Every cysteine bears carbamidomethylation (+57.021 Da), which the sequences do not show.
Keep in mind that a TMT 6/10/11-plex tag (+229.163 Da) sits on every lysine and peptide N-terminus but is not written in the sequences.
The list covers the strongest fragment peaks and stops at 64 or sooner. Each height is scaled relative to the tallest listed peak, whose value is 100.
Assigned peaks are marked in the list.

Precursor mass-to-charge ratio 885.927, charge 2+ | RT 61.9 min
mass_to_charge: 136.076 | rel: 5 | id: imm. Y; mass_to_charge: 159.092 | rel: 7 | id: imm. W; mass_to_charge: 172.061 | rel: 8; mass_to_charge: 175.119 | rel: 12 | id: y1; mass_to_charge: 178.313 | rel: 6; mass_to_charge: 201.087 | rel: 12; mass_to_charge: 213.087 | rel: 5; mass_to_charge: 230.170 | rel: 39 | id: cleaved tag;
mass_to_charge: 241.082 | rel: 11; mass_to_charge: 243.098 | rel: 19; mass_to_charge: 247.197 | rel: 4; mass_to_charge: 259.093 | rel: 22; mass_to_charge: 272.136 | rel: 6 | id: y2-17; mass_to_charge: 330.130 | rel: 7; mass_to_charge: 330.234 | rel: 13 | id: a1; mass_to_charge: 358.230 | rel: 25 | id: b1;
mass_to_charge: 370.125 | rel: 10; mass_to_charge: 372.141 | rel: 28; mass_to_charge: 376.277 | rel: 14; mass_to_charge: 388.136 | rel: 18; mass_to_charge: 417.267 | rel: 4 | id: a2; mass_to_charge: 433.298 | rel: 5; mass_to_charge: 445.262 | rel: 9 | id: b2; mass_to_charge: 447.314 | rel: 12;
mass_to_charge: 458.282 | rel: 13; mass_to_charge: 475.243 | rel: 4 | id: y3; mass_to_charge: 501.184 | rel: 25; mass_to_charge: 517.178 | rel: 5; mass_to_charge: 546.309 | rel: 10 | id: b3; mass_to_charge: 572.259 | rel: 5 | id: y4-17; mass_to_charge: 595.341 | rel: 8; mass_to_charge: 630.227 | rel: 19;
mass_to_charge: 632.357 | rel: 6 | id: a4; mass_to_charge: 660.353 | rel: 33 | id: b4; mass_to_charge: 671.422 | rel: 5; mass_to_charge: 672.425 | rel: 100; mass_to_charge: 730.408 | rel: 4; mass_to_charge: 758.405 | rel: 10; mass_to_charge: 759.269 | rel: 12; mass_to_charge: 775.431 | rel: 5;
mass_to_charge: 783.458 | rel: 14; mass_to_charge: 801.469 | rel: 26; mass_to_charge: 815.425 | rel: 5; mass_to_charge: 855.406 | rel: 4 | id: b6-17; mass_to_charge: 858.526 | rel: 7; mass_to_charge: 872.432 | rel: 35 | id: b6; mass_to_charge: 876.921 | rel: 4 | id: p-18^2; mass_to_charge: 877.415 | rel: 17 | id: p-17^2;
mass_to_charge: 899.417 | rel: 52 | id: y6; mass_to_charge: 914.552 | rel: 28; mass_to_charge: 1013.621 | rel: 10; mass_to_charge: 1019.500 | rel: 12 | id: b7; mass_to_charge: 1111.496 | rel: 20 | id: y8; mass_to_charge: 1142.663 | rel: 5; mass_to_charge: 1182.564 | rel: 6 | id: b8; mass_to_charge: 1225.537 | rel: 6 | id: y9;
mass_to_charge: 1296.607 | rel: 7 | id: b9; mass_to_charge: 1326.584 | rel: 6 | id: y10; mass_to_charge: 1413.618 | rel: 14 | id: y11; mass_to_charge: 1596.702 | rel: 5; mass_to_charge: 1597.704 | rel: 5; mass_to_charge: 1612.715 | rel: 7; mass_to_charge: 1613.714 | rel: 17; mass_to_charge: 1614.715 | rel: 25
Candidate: QSTNPDFYNWNR
Estimated confidence: near certain
Modifications: only the fixed ones
Cleavages seen: 9 of 11
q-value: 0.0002

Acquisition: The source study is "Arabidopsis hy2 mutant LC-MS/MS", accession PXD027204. The sample material stems from Arabidopsis thaliana. Recorded for this sample: strain: Col-4; material: seedlings; genotype: wild type; medium: half-strength Murashige and Skoog, 1% sucrose, agar; fraction: 5. Digestion enzyme: trypsin. Fragmentation: HCD; instrument: Orbitrap Fusion Lumos.